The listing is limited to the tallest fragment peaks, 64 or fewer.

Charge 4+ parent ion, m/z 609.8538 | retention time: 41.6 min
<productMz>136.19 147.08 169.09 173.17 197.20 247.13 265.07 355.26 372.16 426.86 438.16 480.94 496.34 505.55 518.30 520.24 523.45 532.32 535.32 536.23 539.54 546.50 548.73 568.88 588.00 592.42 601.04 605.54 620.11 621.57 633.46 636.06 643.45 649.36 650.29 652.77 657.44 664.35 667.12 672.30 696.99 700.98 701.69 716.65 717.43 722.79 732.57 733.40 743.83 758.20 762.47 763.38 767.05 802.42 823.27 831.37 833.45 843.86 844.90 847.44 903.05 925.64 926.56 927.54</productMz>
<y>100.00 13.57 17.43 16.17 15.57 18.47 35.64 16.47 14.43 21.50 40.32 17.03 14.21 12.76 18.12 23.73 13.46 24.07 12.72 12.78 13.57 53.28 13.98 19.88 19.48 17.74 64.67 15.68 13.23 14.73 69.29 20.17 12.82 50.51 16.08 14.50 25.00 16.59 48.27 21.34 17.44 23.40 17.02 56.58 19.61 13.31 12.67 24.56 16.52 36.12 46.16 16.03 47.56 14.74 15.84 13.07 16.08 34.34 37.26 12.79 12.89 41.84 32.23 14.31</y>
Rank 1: LSGPASADARLTGSLLKPAVTAALR
Certainty: 0.90
Alternative assignments: none
PTMs: none; Calculated mass: 2435.3860 Da; Mass error: +0.0 ppm; Bond coverage: 2 of 24; Precursor neutral mass: 2435.386 Da
Fragment ions:
| m/z | ion |
|---|---|
| 173.17 | a2 |
| 355.26 | b4 |
| 520.24 | b11++ or y10++ |
| 605.54 | precursor-H2O++++ |
| 649.36 | y13++ |

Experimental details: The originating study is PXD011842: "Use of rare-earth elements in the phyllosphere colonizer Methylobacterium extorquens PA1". Sample from Methylorubrum extorquens PA1. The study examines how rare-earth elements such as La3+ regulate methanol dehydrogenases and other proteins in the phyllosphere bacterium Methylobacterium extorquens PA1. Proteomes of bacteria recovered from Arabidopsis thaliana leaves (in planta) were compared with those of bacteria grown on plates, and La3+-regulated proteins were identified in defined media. Sample conditions: strain: PA1; material: bacterial cells. The peptides result from digestion with trypsin. Recorded with HCD fragmentation (instrument: Orbitrap Fusion). Expect fragment mass errors of up to 0.5 m/z.